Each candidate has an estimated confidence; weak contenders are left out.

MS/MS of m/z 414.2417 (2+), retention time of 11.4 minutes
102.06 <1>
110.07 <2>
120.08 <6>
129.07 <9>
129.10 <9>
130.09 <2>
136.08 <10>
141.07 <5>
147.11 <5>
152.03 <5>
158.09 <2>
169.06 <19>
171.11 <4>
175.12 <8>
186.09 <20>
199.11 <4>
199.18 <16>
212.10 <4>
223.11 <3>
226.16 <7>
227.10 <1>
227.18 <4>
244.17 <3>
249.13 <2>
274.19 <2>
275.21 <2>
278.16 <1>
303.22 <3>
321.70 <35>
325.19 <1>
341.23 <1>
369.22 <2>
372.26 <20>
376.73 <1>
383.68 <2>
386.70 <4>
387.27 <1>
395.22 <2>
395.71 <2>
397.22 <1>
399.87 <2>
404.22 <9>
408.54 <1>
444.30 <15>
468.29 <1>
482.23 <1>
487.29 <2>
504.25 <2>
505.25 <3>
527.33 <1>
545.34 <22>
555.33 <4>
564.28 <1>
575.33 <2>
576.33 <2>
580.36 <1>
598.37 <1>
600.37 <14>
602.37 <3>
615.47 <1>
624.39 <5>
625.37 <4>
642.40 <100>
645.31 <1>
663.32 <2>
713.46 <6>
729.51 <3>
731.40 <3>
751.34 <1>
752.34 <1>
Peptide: GQPTGLVR
Reliability: near certain
Elemental formula: C35H62N12O11
Matched intensity: 55%
Backbone bonds with an ion: 6 of 7
Species: Nitratidesulfovibrio vulgaris
Assignments: 158.09 a2+, 169.06 b2-NH3+, 171.11 internal GL, 175.12 y1+, 186.09 b2+, 199.11 internal PT, 274.19 y2+, 321.70 y6++, 369.22 internal PTGL, 376.73 y7-H2O++, 387.27 y3+, 444.30 y4+, 468.29 internal PTGLV, 527.33 y5-H2O+, 545.34 y5+, 624.39 y6-H2O+, 625.37 y6-NH3+, 642.40 y6+

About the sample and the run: Species in the dataset: Nitratidesulfovibrio vulgaris str. Hildenborough and Methanococcus maripaludis S2. The sample: material: whole cells; medium: CCMA medium, anaerobic, 37 °C; time: stationary phase. Proteins were digested with trypsin. Data were collected with HCD fragmentation on Orbitrap Exploris 480.